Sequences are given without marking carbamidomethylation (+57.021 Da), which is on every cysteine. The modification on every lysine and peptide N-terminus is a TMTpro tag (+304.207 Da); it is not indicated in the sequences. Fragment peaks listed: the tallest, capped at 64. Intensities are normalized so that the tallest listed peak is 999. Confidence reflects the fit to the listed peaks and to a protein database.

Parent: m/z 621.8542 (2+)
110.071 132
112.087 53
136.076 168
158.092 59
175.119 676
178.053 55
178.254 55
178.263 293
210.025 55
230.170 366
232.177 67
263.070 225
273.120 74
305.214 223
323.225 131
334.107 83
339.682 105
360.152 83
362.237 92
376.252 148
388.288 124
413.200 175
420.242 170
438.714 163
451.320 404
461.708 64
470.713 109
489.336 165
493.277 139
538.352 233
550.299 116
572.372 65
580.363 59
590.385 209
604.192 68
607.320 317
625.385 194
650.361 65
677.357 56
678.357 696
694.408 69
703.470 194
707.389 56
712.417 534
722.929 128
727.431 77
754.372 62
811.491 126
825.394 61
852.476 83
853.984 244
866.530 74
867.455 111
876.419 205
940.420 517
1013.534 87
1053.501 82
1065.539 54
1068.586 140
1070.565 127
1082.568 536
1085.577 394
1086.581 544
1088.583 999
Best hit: ALTLYSDR
Confidence: high, 99%
Modifications: only the fixed ones
Molecular formula: C49[13C]7H92N12[15N]2O17
Precursor error: -0.2 ppm
Matched intensity: 20%
Bond coverage: 6 of 7
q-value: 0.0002
Source protein: Store-operated calcium entry-associated regulatory factor (Saraf, Q8R3Q0)
Position in protein: 45-52
Taxon: Mus musculus
Measured neutral mass: 1241.694 Da
Residues the ladder does not order: S6-D7
Ions assigned: {"Imm-R-NH3": 112.087, "Imm-Y": 136.076, "y1-NH3": 158.092, "y1": 175.119, "y2-NH3": 273.120, "cleaved tag": 305.214, "y3-NH3": 360.152, "b1": 376.252, "b2": 489.336, "b3-H2O": 572.372, "b3": 590.385, "b4": 703.470, "y6": 754.372, "b5": 866.530, "y7": 867.455, "b7": 1068.586}

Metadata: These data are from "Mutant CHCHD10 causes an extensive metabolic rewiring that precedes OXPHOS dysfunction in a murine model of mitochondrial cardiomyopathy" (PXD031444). Derived from Mus musculus. Sample details: material: heart. The digest was prepared with trypsin. These are HCD spectra acquired on Orbitrap Fusion Lumos.